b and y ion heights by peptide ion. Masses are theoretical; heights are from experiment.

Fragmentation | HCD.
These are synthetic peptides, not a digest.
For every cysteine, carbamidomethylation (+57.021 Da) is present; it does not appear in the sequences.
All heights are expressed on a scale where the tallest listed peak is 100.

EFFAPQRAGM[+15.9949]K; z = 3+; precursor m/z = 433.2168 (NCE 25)
-----
147.113;2 y1
277.118;2 b2
289.658;1 y5++
353.687;1 y6++
402.213;100 y7++
422.207;1 y4
437.732;40 y8++
502.751;1 b9++
511.266;29 y9++
584.800;2 y10++
706.366;1 y6
803.419;5 y7
-----

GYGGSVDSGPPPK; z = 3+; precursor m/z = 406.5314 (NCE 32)
-----
147.113;67 y1
219.639;10 y4++
221.092;26 b2
244.166;66 y2
341.218;100 y3
438.271;59 y4
495.293;6 y5
582.325;18 y6
697.352;72 y7
796.420;18 y8
883.452;6 y9
-----

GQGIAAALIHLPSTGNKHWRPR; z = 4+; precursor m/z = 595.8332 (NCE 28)
-----
175.119;4 y1
186.087;29 b2
243.109;12 b3
356.193;5 b4
427.230;3 b5
445.906;3 y11+++
529.287;6 y13+++
566.982;5 y14+++
604.676;7 y15+++
628.355;18 y16+++
652.034;38 y17+++
668.355;61 y11++
675.713;91 y18+++
713.408;17 y19+++
724.897;24 y12++
732.415;100 y20+++
793.427;50 y13++
849.969;20 y14++
906.511;8 y15++
942.029;6 y16++
977.548;5 y17++
1013.066;5 y18++
-----

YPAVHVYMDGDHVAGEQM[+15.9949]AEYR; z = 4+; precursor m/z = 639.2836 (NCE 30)
-----
175.119;18 y1
261.123;14 b2
284.648;4 b5++
332.160;4 b3
334.182;7 b6++
338.182;54 y2
343.152;7 y5++
415.713;5 b7++
431.229;4 b4
462.536;16 b12+++
467.225;41 y3
538.262;100 y4
568.288;28 b5
624.771;4 b11++
667.356;22 b6
685.297;38 y5
693.301;23 b12++
708.635;16 y18+++
742.835;18 b13++
765.337;16 y20+++
797.334;7 y14++
797.688;30 y21+++
806.864;7 b15++
871.386;44 b16++
935.415;49 b17++
944.385;33 y16++
993.920;10 y17++
999.420;26 y8
1070.457;41 y9
1169.526;6 y10
-----

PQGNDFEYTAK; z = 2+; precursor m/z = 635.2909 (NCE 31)
-----
147.113;41 y1
218.150;35 y2
226.119;91 b2
283.140;16 b3
319.198;33 y3
397.183;6 b4
482.261;35 y4
512.210;19 b5
586.765;7 y10++
611.304;21 y5
659.278;6 b6
758.372;27 y6
788.321;17 b7
873.399;10 y7
951.384;5 b8
987.442;12 y8
1044.463;100 y9
1172.522;22 y10
-----

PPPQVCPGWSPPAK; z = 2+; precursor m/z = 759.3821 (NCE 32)
-----
147.113;6 y1
195.113;8 b2
218.150;1 y2
315.203;12 y3
412.255;63 y4
420.224;5 b4
499.287;12 y5
519.293;7 b5
613.803;1 y11++
662.329;24 y12++
679.323;7 b6
685.367;1 y6
710.856;100 y13++
742.388;2 y7
833.397;3 b8
839.441;21 y8
999.472;12 y9
1019.477;3 b9
1098.540;8 y10
1106.509;13 b10
1226.599;2 y11
1323.651;20 y12
1371.651;1 b13
1420.704;2 y13
-----

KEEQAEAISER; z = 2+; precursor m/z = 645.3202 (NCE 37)
-----
175.119;54 y1
258.145;16 b2
304.162;5 y2
387.187;13 b3
391.194;34 y3
504.278;22 y4
515.246;4 b4
575.315;65 y5
586.283;4 b5
704.357;58 y6
715.326;5 b6
775.394;94 y7
786.363;6 b7
899.447;4 b8
903.453;52 y8
986.479;1 b9
1032.496;100 y9
1115.521;2 b10
1161.538;81 y10
-----